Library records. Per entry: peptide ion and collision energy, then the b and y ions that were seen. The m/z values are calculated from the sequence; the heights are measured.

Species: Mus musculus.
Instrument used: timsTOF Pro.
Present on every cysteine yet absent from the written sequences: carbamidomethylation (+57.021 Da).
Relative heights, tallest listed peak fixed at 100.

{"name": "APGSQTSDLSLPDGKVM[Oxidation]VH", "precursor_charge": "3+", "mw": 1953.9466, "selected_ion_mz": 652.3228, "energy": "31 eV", "m_z": [313.1506, 343.6863, 401.1998, 402.1806, 441.2092, 449.7262, 501.2490, 506.2682, 542.2569, 549.7842, 606.3263, 629.2889, 629.3439, 663.8397, 686.3654, 707.3558, 744.3159, 757.8796, 777.3939, 801.3923, 821.9089, 850.9116, 857.4000, 865.4249, 893.9356, 898.4451, 900.4459, 942.4620, 944.4319, 1011.5292, 1057.5160, 1098.5612], "rel_int": [13.4, 15.2, 24.2, 11.9, 16.0, 100.0, 30.9, 28.1, 5.9, 7.0, 23.4, 38.4, 5.2, 12.4, 54.9, 13.1, 57.5, 35.3, 5.9, 25.8, 18.6, 16.2, 21.7, 13.1, 50.8, 69.6, 25.0, 15.2, 36.1, 21.9, 30.9, 8.8], "label": ["b4", "y6++", "y7++", "y3", "b5", "y8++", "y4", "y9++", "b6", "y10++", "y11++", "b7", "y5", "y12++", "y6", "y13++", "b8", "y14++", "b16++", "y7", "y15++", "b17++", "b9", "y16++", "y17++", "y8", "b18++", "y18++", "b10", "y9", "b11", "y10"]}

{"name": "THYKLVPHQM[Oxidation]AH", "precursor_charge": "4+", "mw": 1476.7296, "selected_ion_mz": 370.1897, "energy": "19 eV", "m_z": [320.1370, 322.1818, 368.6634, 371.7159, 374.1493, 402.1772, 418.1976, 420.2423, 474.7396, 488.7718, 502.2079, 530.2722, 538.7871, 552.8011, 626.3188, 639.2668, 643.3562, 736.3195, 742.4246, 976.5363], "rel_int": [30.8, 43.2, 100.0, 50.3, 34.1, 55.7, 46.5, 44.9, 40.0, 30.8, 44.9, 39.5, 36.2, 17.8, 21.6, 30.3, 29.2, 36.2, 15.7, 27.6], "label": ["y5++", "b5++", "y6++", "b6++", "y3", "b3", "y7++", "b7++", "y8++", "b8++", "y4", "b4", "y9++", "b9++", "b10++", "y5", "b5", "y6", "b6", "b8"]}

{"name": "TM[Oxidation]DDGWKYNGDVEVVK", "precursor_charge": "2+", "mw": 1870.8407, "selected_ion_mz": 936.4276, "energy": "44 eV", "m_z": [345.2496, 474.2922, 479.1443, 536.1657, 573.3607, 722.2450, 745.4091, 850.3400, 859.4520, 1013.4033, 1022.5153], "rel_int": [100.0, 27.3, 63.6, 48.5, 58.6, 48.5, 23.2, 56.5, 41.4, 11.1, 38.4], "label": ["y3", "y4", "b4", "b5", "y5", "b6", "y7", "b7", "y8", "b8", "y9"]}